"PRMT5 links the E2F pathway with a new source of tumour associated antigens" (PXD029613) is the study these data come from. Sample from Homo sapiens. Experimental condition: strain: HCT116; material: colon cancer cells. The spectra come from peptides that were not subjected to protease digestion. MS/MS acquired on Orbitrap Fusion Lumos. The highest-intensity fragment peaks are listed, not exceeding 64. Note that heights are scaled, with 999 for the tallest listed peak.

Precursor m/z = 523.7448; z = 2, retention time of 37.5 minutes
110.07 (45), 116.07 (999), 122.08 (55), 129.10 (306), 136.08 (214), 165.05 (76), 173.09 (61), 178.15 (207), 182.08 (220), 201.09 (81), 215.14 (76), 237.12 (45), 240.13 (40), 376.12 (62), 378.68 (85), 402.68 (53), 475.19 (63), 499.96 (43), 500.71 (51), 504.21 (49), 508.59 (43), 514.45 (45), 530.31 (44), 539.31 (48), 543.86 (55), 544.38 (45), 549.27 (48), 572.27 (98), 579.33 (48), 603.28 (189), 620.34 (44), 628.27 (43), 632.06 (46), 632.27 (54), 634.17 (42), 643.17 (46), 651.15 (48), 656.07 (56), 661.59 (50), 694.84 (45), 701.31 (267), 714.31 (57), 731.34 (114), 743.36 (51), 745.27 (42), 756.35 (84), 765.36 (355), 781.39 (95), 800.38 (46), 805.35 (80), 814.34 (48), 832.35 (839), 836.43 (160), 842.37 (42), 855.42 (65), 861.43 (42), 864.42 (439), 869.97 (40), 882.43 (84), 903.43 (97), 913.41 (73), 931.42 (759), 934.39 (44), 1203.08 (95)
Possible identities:
* AEQKDEMVP	very high, 99%
Calculated monoisotopic mass: 1045.4750 Da; Precursor error: +0.0 ppm; Bond coverage: 5 of 8; Source protein: Protein RCC2 (RCC2, Q9P258); Position in protein: 365-373; Taxon: Homo sapiens
Fragment ions:
110.07 45 unknown
116.07 999 y1
122.08 55 unknown
129.10 306 unknown
136.08 214 unknown
165.05 76 unknown
173.09 61 a2
178.15 207 unknown
182.08 220 unknown
201.09 81 b2
215.14 76 y2
237.12 45 unknown
240.13 40 unknown
376.12 62 int(DEM)
378.68 85 unknown
402.68 53 unknown
475.19 63 int(DEMV)
499.96 43 unknown
500.71 51 unknown
504.21 49 int(KDEM)
508.59 43 unknown
514.45 45 unknown
530.31 44 unknown
539.31 48 unknown
543.86 55 unknown
544.38 45 unknown
549.27 48 unknown
572.27 98 b5
579.33 48 unknown
603.28 189 unknown
620.34 44 unknown
628.27 43 unknown
632.06 46 unknown
632.27 54 unknown
634.17 42 unknown
643.17 46 unknown
651.15 48 unknown
656.07 56 unknown
661.59 50 unknown
694.84 45 unknown
701.31 267 b6
714.31 57 unknown
731.34 114 unknown
743.36 51 unknown
745.27 42 unknown
756.35 84 unknown
765.36 355 unknown
781.39 95 unknown
800.38 46 unknown
805.35 80 unknown
814.34 48 b7-H2O
832.35 839 b7
836.43 160 unknown
842.37 42 unknown
855.42 65 unknown
861.43 42 unknown
864.42 439 unknown
869.97 40 unknown
882.43 84 unknown
903.43 97 a8
913.41 73 b8-H2O
931.42 759 b8
934.39 44 unknown
1203.08 95 unknown